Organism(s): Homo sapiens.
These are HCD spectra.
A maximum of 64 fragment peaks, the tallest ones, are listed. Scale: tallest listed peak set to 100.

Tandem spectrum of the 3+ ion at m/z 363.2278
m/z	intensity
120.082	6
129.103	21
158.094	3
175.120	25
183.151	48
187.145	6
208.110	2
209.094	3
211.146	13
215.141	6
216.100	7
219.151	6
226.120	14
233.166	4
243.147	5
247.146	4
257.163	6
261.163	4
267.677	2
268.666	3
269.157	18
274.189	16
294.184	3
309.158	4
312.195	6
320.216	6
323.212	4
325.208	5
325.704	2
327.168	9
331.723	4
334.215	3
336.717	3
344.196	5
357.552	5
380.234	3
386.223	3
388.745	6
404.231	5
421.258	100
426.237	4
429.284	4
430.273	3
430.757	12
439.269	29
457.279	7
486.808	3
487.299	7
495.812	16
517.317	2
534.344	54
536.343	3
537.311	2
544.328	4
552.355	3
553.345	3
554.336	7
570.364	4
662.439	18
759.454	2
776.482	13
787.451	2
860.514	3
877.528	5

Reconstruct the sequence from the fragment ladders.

For the precursor at m/z 363.2278 in charge state 3+, the neutral mass is 1086.662 Da.

Here is the y series, read from the C-terminus and starting from water plus a proton (19.018):
y1 175.120: +156.102 = R
y2 274.189: +99.069 = V
y3 421.258: +147.069 = F
y4 534.344: +113.086 = L/I
y5 662.439: +128.095 = K
y6 776.482: +114.043 = N
y7 877.528: +101.046 = T
What remains between the final y ion and the whole peptide (MH+)? 210.14 = a gap that may be L/I + P (this step gives no order)

The b series is read from the N-terminus and starts from a proton (1.007):
b2 211.146: +210.139 = a gap that may be L/I + P (this step gives no order)
b3 312.195: +101.049 = T
b4 426.237: +114.042 = N
b5 554.336: +128.099 = K

So far the sequence reads [210.139]TNKLFVR, with masses in place of the unread parts. Each L may be isoleucine.

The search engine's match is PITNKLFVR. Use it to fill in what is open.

- PI: calculated 210.137, observed 210.139
Peptide mass: 1086.655 Da (calculated).

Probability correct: 99%
Matched peaks: 120.082 = Imm-F, 158.094 = y1-NH3, 175.120 = y1, 183.151 = a2, 187.145 = internal IT-CO, 211.146 = b2, 215.141 = internal IT, 216.100 = internal TN, 219.151 = internal FV-CO, 233.166 = internal LF-CO, 243.147 = internal NK, 247.146 = internal FV, 257.163 = y2-NH3, 261.163 = internal LF, 267.677 = y4 2+, 268.666 = b5-H2O 2+, 269.157 = b5-NH3 2+, 274.189 = y2, 294.184 = b3-H2O, 312.195 = b3, 323.212 = y5-NH3 2+, 325.208 = b6-H2O 2+, 331.723 = y5 2+, 334.215 = b6 2+, 344.196 = internal TNK, 357.552 = precursor-NH3 3+, 380.234 = y6-NH3 2+, 388.745 = y6 2+, 404.231 = y3-NH3, 421.258 = y3, 426.237 = b4, 430.757 = y7-NH3 2+, 439.269 = y7 2+, 457.279 = b8 2+, 486.808 = y8-H2O 2+, 487.299 = y8-NH3 2+, 495.812 = y8 2+, 517.317 = y4-NH3, 534.344 = y4, 537.311 = b5-NH3, 554.336 = b5, 662.439 = y5, 759.454 = y6-NH3, 776.482 = y6, 860.514 = y7-NH3, 877.528 = y7